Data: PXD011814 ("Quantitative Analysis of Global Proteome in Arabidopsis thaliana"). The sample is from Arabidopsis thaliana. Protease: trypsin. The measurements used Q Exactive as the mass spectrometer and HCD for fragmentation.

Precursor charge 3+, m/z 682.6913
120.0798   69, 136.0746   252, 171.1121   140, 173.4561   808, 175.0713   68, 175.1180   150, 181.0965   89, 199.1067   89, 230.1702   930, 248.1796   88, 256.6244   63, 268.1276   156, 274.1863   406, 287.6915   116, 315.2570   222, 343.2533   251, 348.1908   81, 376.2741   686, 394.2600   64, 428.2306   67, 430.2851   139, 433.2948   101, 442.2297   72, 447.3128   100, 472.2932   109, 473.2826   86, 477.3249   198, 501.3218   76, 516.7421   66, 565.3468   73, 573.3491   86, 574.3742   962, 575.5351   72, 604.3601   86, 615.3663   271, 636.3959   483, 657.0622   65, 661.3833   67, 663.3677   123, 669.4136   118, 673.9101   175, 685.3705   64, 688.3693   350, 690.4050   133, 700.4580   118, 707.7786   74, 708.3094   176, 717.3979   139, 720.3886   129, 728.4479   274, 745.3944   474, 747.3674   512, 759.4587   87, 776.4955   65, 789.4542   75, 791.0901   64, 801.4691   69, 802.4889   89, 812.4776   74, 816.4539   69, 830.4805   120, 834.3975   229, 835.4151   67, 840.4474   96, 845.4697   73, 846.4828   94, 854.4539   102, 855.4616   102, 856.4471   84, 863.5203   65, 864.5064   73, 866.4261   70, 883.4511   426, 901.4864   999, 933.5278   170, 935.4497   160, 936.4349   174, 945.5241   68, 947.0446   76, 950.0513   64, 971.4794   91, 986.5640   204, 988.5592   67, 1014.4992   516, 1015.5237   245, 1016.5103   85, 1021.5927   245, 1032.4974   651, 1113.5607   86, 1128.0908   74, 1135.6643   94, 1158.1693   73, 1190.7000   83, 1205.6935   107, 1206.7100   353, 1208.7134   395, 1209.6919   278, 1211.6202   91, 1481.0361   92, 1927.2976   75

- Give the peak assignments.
  m/z 175.1180: y1 +R
m/z 274.1863: y2 +V
m/z 747.3674: y7
m/z 834.3975: y8 +S
m/z 935.4497: y9 +T
m/z 1032.4974: y10 +P
m/z 516.7421: y10++
m/z 343.2533: b1 +[+229.1629]-L
m/z 472.2932: b2 +E
m/z 573.3491: b3 +T
m/z 688.3693: b4 +N[+0.9840]
m/z 745.3944: b5 +G
m/z 901.4864: b7 +VG
m/z 1014.4992: y10-H2O
m/z 315.2570: a1
m/z 717.3979: a5
m/z 230.1702: whole tag

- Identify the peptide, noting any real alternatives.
  1. [+229.1629]-LETN[+0.9840]GVGLPTSPSSSDVR | confident, 99%

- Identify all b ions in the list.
  b1, b2, b3, b4, b5 and b7.